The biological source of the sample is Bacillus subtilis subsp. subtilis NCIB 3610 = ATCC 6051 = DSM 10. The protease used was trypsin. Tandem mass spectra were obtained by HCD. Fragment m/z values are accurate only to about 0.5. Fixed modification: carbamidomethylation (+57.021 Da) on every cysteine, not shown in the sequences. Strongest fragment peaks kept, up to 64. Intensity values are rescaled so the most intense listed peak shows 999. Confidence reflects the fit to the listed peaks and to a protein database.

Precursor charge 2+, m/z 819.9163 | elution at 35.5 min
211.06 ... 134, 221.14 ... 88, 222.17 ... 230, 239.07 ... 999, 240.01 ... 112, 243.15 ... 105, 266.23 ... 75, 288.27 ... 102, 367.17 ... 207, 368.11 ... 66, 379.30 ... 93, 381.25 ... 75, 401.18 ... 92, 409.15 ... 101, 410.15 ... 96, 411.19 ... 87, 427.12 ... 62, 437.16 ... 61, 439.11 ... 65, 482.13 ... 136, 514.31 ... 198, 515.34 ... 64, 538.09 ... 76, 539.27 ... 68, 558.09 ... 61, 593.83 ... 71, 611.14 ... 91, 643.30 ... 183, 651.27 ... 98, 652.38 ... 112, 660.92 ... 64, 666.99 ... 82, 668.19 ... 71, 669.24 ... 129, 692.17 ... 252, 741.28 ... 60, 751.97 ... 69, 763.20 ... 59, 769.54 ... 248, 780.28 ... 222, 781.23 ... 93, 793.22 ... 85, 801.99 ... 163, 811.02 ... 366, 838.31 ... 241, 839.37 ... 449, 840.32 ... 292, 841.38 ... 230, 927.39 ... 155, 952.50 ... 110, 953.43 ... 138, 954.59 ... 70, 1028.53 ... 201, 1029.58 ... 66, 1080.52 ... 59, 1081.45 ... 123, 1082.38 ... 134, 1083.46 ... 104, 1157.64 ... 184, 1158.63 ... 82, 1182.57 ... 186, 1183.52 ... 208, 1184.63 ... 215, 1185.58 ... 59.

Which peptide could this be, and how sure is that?
THQDETFHELLIR
Confidence: secure, 99%
Could also be: none

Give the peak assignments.
m/z 288.27: y2
m/z 401.18: y3
m/z 514.31: y4
m/z 643.30: y5
m/z 780.28: y6
m/z 927.39: y7
m/z 1028.53: y8
m/z 1157.64: y9
m/z 769.54: y12 2+
m/z 239.07: b2
m/z 367.17: b3
m/z 482.13: b4
m/z 611.14: b5
m/z 221.14: b2-H2O
m/z 211.06: a2
m/z 811.02: parent-H2O 2+
m/z 368.11: b3 13C
m/z 515.34: y4 13C
m/z 781.23: y6 13C
m/z 1029.58: y8 13C
m/z 1158.63: y9 13C

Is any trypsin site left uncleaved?
None present.

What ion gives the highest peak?
m/z: 239.07 | Ion: b2 | Description: the first 2 residues (TH), charge 1+

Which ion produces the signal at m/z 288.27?
The signal at m/z 288.27 corresponds to y2, namely the last 2 residues (IR), charge 1+.